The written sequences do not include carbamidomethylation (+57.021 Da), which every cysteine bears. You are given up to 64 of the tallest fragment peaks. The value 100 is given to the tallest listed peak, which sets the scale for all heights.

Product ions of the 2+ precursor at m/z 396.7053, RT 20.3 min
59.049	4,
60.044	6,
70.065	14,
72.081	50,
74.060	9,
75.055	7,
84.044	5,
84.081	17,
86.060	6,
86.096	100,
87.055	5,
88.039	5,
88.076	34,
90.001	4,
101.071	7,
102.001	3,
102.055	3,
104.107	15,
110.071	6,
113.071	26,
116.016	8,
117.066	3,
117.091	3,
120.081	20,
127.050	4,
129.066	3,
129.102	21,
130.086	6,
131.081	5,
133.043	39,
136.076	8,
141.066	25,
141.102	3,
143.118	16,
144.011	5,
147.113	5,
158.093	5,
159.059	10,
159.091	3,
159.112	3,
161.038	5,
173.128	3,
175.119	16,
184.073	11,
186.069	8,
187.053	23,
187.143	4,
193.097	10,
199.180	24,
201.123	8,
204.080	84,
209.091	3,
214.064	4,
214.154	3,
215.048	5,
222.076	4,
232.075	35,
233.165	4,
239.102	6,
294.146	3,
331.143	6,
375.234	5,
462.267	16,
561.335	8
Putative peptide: no reliable match
Observed mass: 791.396 Da

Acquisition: enzyme=trypsin. Fragmentation mode: HCD.